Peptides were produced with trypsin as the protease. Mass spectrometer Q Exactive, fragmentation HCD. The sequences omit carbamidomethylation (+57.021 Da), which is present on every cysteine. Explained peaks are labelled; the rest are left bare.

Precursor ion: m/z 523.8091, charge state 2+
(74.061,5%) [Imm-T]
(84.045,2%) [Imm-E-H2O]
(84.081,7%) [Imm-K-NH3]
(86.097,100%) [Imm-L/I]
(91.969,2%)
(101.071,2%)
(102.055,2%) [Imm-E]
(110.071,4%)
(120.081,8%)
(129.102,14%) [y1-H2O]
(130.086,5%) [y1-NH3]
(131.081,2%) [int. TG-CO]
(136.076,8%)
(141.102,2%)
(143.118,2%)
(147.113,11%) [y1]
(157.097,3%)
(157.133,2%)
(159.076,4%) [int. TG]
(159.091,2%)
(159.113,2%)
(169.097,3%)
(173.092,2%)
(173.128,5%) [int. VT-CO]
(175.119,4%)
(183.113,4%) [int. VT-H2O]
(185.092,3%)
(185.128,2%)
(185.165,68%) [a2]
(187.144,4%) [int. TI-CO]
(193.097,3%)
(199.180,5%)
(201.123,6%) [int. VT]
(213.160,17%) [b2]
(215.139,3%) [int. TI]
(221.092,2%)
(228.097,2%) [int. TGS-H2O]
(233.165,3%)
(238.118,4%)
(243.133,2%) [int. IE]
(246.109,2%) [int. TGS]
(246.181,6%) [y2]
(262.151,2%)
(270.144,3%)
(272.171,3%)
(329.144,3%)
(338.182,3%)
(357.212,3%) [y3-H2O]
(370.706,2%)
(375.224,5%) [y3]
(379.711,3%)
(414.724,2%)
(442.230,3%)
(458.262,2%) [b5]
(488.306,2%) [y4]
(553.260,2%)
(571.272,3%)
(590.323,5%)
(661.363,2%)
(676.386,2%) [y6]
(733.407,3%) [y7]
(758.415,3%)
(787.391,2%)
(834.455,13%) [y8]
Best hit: LVTGSTIEVK, 99%
Chemical formula: C46H83N11O16 | Precursor mass error: +1.6 ppm | Intensity explained: 74% | Backbone bonds with an ion: 8 of 9 | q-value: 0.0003 | Observed mass: 1045.604 Da | Residues whose order the peaks leave open: L1-V2